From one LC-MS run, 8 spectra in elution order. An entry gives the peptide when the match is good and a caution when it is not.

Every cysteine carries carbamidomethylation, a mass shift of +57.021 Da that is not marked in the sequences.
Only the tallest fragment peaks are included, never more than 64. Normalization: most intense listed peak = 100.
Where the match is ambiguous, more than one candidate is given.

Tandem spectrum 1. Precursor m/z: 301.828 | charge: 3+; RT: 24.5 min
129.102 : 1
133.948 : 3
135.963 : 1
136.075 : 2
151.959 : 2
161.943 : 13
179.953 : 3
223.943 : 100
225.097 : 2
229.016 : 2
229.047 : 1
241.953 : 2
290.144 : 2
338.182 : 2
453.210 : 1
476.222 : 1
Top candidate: SHILYDR
Assignment confidence: 90%
Protein match: ATPase WRNIP1 (WRNIP1, Q96S55); Position in protein: 488-494
Peaks accounted for: 136.075 [Imm-Y], 225.097 [b2], 290.144 [y2], 338.182 [b3], 453.210 [y3]

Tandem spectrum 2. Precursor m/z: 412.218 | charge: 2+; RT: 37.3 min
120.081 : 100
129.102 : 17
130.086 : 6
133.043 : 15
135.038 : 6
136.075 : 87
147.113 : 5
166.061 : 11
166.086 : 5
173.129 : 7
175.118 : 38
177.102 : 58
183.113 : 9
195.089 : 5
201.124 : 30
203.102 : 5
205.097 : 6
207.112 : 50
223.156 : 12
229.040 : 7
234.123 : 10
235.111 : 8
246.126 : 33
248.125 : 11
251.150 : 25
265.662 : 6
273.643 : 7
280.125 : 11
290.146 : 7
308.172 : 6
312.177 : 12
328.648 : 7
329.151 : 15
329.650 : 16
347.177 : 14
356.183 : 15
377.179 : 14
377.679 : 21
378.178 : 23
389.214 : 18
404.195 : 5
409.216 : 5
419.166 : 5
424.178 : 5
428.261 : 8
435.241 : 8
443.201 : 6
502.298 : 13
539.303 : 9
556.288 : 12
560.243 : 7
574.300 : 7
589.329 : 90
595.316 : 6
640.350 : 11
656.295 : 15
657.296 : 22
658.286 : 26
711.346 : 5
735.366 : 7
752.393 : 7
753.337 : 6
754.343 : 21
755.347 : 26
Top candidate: AYSLVDR
Assignment confidence: 99%
Peaks accounted for: 589.329 [y5], 136.075 [Imm-Y], 207.112 [a2], 175.118 [y1], 389.214 [y3], 502.298 [y4], 235.111 [b2], 735.366 [y6-NH3], 290.146 [y2], 752.393 [y6]

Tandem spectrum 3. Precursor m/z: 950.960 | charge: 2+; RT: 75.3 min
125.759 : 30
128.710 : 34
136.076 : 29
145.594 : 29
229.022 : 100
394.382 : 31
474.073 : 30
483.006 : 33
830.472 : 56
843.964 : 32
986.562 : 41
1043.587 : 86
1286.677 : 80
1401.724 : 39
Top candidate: WGQQDGGEGGVGTVVELGR
Assignment confidence: 90%
Protein match: E3 ubiquitin-protein ligase MIB2 (MIB2, Q96AX9); Position in protein: 23-41
Peaks accounted for: 1043.587 [y11], 1286.677 [y14], 830.472 [y8], 986.562 [y10], 1401.724 [y15]

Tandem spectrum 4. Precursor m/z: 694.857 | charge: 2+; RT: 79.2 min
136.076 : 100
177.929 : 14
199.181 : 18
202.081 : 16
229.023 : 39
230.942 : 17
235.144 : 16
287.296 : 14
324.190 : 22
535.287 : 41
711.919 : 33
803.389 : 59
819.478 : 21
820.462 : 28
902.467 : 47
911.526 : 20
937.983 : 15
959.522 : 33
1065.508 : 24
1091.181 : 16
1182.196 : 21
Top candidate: (-17.03)-QLVYVEQAGSSPK
Assignment confidence: 90%
Protein match: Rho GTPase-activating protein 39 (ARHGAP39, Q9C0H5); Position in protein: 397-409
Peaks accounted for: 136.076 [Imm-Y], 803.389 [y8], 902.467 [y9], 1065.508 [y10], 324.190 [b3]

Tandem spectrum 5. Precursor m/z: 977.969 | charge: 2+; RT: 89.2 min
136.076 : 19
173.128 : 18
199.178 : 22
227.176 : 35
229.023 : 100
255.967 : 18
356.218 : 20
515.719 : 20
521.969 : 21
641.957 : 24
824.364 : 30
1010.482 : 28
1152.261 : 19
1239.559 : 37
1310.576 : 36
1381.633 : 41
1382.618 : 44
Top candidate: ILEAFAANDSVFVENCR
Assignment confidence: 90%
Protein match: Phosphatidylinositol 3,4,5-trisphosphate-dependent Rac exchanger 1 protein (PREX1, Q8TCU6); Position in protein: 886-902
Peaks accounted for: 1381.633 [y12], 1239.559 [y10], 1310.576 [y11], 227.176 [b2], 824.364 [y6], 1010.482 [y8], 199.178 [a2], 356.218 [b3]

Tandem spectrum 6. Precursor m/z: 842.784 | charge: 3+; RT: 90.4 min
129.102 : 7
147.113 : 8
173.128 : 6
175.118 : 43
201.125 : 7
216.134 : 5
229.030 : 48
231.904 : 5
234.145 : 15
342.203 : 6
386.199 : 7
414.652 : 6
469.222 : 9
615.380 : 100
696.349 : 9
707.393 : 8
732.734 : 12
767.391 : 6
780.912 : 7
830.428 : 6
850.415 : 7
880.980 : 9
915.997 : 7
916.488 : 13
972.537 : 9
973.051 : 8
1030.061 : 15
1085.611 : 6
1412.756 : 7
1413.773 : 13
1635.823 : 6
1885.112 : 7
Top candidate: MSLHNLATVFGPTLLRPSEVESK
Assignment confidence: 90%
Protein match: Active breakpoint cluster region-related protein (ABR, Q12979); Position in protein: 791-813
Peaks accounted for: 234.145 [y2], 916.488 [b17-NH3++], 696.349 [b6], 469.222 [b4], 972.537 [y18++], 147.113 [y1], 915.997 [y17++], 850.415 [b8-H2O], 129.102 [y1-H2O], 1412.756 [y13], 767.391 [b7], 216.134 [y2-H2O]

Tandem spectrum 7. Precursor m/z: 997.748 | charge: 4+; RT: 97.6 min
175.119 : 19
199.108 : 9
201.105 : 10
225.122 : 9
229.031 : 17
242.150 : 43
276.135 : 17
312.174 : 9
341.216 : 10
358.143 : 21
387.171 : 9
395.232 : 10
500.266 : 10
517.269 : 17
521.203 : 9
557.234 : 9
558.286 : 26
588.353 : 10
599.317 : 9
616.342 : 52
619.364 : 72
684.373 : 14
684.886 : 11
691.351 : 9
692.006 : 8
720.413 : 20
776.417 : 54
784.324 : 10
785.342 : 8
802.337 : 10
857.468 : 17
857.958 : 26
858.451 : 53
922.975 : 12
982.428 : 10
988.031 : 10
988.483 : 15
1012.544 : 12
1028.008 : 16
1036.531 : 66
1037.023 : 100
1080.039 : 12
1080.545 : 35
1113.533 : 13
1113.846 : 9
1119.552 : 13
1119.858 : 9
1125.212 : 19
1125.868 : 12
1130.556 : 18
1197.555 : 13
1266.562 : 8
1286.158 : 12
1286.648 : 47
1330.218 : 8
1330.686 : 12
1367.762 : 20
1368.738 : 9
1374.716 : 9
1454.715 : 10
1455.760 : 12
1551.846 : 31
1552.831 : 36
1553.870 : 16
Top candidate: LQFQVPEGLCASSPTLTSPMEYPSPVNSLHTPPLHR
Assignment confidence: 90%
Protein match: Protein-tyrosine kinase 2-beta (PTK2B, Q14289); Position in protein: 735-770
Peaks accounted for: 1037.023 [y18++ 13C], 619.364 [y5], 1036.531 [y18++], 776.417 [y14++], 616.342 [b5], 242.150 [b2], 1551.846 [y14], 857.958 [y15++], 358.143 [PME internal], 1367.762 [y12], 720.413 [y6], 175.119 [y1], 1130.556 [y20++], 857.468 [y7], 517.269 [b4], 276.135 [QF internal], 1028.008 [y18-NH3++], 684.373 [y12++], 1012.544 [b9], 1286.158 [y23++], 1080.039 [y19++], 588.353 [a5], 691.351 [y18+++], 599.317 [b5-NH3], 557.234 [PEGLC internal], 312.174 [y2], 199.108 [PT internal], 521.203 [PMEY internal], 225.122 [b2-NH3]

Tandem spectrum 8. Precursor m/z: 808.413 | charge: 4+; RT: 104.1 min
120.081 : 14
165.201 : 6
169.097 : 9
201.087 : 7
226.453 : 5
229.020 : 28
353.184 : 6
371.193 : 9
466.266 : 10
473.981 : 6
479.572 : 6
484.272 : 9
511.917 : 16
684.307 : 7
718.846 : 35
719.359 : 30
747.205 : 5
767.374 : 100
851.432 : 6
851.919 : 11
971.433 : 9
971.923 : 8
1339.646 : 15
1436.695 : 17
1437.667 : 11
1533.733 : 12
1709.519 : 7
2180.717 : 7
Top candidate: EALGIIGDISTATVSTPAPPPVDDSWIQHSR
Assignment confidence: 60%
Peaks accounted for: 767.374 [y13++], 718.846 [y12++], 1436.695 [y12], 511.917 [y13+++], 1339.646 [y11], 1533.733 [y13], 466.266 [b5-H2O], 169.097 [PA internal], 484.272 [b5], 371.193 [b4], 201.087 [b2], 851.432 [y15++], 479.572 [y12+++], 353.184 [b4-H2O]

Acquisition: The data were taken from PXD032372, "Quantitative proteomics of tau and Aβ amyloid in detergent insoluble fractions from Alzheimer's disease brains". The biological material was derived from Homo sapiens. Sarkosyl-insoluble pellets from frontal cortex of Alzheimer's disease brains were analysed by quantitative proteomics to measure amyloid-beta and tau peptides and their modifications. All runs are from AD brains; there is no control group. The sample: material: frontal cortex; clinical group: Alzheimer's disease. Protease used: trypsin. For these measurements the instrument was Orbitrap Eclipse and fragmentation was done by HCD.